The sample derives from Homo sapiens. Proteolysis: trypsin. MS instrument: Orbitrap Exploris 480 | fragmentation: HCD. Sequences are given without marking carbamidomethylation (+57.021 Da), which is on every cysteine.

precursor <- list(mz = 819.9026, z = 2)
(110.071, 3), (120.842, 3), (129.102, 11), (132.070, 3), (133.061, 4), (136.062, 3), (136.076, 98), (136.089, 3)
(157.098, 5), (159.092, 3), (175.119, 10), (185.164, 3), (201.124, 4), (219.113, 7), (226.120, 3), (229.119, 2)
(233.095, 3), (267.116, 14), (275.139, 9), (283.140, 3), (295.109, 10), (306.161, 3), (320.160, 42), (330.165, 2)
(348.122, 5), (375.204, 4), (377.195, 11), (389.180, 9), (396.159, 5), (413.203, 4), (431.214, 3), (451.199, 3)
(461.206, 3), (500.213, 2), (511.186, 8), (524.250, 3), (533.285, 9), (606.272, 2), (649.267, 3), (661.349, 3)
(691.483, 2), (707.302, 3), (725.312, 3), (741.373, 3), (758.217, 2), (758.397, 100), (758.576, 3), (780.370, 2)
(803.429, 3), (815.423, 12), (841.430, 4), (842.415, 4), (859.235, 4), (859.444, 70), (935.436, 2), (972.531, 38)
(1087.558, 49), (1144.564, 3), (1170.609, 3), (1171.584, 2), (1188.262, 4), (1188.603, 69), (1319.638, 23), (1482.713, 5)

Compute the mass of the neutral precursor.
1637.791 Da, which is the difference m/z − 1.00728 multiplied by 2.

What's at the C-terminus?
Arginine (R)

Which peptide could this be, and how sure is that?
GVYMTDITPQGVAMR [high]

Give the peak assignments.
a2 (129.102), imm(Y) (136.076), b2 (157.098), y1 (175.119), internal DI-28 (201.124), internal PQ (226.120), internal DI (229.119), internal MT (233.095), internal YM-28 (267.116), internal PQG (283.140), internal YM (295.109), y2 (306.161), b3 (320.160), internal TDI (330.165), internal MTD (348.122), y3 (377.195), internal YMT (396.159), internal TDIT (431.214), b4 (451.199), internal MTDI (461.206), internal YMTD (511.186), y5 (533.285), b6-18 (649.267), y6 (661.349), y7-17 (741.373), y7 (758.397), b7 (780.370), y8-18 (841.430), y8-17 (842.415), y8 (859.444), y9 (972.531), y10 (1087.558), y11-18 (1170.609), y11-17 (1171.584), y11 (1188.603), y12 (1319.638), y13 (1482.713)

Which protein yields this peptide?
Na(+)/H(+) exchange regulatory cofactor NHE-RF3 (PDZK1, Q5T2W1), residues 157 to 171; it is shared, with other genes numbering 1.

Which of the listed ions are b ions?
b2, b3, b4 and b7.

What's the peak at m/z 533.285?
m/z 533.285 is identified as y5, representing the last 5 residues (GVAMR), charge 1+.